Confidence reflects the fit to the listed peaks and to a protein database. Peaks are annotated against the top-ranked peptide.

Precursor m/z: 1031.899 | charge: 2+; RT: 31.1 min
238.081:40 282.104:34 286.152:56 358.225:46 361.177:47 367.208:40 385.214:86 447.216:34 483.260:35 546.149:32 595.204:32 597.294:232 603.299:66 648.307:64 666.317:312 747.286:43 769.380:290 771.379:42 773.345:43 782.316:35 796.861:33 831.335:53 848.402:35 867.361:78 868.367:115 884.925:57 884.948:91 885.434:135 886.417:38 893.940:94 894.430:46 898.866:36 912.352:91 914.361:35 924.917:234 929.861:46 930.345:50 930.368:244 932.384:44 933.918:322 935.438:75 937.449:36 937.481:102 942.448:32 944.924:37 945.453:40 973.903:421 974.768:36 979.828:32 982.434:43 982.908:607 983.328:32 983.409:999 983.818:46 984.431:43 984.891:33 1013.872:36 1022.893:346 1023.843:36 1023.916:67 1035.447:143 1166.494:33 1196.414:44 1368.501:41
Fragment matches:
b2	286.152
y3	361.177
b3-H2O	367.208
b3	385.214
b5	597.294
y5	603.299
b6-H3PO4	666.317
b6-NH3	747.286
y7-H3PO4	769.380
y7	867.361
b8-H3PO4	930.368
y9-H3PO4	937.481
precursor-H3PO4^2+	982.908
precursor-H3PO4^2+ M+1	983.409
precursor-H2O^2+	1022.893
y9	1035.447
b10	1196.414
y12-H3PO4	1368.501
Best candidate: ERVPDS[+79.9663]PS[+79.9663]PAPS[+79.9663]LEEGR
Reliability: very strong
Other possibilities: none
PTMs: phosphorylation on S6, phosphorylation on S8 and phosphorylation on S12
Theoretical neutral mass: 2061.7847 Da
Explained intensity: 55%
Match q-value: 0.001
From protein: Dachshund homolog 1 (DACH1, Q9UI36)
Protein positions: 486-502
Taxon: Homo sapiens
Order not shown by the fragments: E1-R2, P4-D5, S6-S8, P9-A10, P11-S12, L13-E14, E15-R17

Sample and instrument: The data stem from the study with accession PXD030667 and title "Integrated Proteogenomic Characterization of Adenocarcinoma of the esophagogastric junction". The sample originates from Homo sapiens. Digestion of the proteins employed trypsin. Source instrument: autoflex.